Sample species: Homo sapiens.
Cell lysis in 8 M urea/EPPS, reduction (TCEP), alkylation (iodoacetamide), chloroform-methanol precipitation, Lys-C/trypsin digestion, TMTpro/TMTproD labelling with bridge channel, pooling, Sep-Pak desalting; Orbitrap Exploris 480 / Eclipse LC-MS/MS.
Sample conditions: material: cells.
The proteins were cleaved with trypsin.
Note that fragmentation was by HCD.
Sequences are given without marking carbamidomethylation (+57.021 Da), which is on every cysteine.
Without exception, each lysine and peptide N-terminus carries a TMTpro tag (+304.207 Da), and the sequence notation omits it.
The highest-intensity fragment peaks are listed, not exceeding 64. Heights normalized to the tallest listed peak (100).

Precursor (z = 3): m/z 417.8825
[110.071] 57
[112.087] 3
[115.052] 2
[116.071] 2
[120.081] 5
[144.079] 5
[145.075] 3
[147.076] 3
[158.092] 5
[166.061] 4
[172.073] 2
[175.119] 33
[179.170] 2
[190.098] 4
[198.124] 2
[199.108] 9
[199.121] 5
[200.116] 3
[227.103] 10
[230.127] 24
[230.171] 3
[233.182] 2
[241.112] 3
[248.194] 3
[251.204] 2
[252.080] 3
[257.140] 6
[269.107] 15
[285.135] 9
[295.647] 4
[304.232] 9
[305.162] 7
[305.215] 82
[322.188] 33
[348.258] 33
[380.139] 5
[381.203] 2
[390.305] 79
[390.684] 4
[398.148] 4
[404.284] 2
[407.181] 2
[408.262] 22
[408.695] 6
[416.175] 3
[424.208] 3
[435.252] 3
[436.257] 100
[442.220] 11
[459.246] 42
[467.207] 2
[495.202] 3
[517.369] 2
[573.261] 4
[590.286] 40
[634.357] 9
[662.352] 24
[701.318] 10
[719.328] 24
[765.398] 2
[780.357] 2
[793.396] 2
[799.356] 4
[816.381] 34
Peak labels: y1 = 175.119, y2 = 322.188, y3 = 459.246, y3²⁺ = 230.127, y4 = 590.286, y4²⁺ = 295.647, y5 = 719.328, y6 = 816.381, y6²⁺ = 408.695, b1 = 436.257, b3 = 662.352, b4 = 793.396, y1-NH3 = 158.092, y2-NH3 = 305.162, y3-NH3 = 442.220, y4-NH3 = 573.261, y5-H2O = 701.318, y6-NH3 = 799.356, a1 = 408.262, a3 = 634.357, a4 = 765.398, int(PE-CO) = 199.108, int(PE) = 227.103, int(MH-CO) = 241.112, int(HF-CO) = 257.140, int(MH) = 269.107, int(HF) = 285.135, int(EMH-H2O) = 380.139, int(EMH) = 398.148, int(MHF) = 416.175, int(PEMH) = 495.202, immonium H = 110.071, immonium R-NH3 = 112.087, immonium F = 120.081, tag ion = 305.215
Proposed sequence: MPEMHFR
ID confidence: 0.99
Modified residues: only the fixed ones
Molecular formula: C49[13C]7H87N13[15N]2O13S2
Monoisotopic mass: 1250.6225 Da
Precursor mass error: +2.5 ppm
Share of listed intensity explained: 77%
Source protein: Neuroblast differentiation-associated protein AHNAK (AHNAK, Q09666)
Position in protein: 1057-1063
Organism: Homo sapiens
Order not fixed by the main ion series: none